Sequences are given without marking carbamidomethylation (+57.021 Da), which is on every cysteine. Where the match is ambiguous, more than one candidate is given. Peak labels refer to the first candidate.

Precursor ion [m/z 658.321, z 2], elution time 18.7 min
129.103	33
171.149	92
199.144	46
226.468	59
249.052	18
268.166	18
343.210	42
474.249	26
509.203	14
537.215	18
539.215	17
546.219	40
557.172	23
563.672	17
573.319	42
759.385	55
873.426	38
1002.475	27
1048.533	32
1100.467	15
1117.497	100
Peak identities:
171.15: a2
199.14: b2
343.21: y3
474.25: y4
573.32: y5
759.39: y7
873.43: y8
1002.48: y9
1100.47: y10-NH3
1117.50: y10
Top candidate: VVDENGEVMPAR, 99%
Modified residues: none; Molecular formula: C54H90N16O20S; Calculated monoisotopic mass: 1314.6238 Da; Explained intensity: 63%; Bonds covered: 7 of 11; Measured neutral mass: 1314.627 Da

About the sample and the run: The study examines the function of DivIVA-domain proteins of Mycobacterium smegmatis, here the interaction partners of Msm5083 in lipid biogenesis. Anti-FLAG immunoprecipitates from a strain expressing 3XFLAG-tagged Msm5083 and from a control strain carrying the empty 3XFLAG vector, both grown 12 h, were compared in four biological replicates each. Experimental condition: organism: Mycobacterium smegmatis; material: cell lysate immunoprecipitate; treatment: anti-FLAG pull-down; time: 12 h growth. The peptides come from proteins digested with trypsin. Instrument: orbitrap, HCD.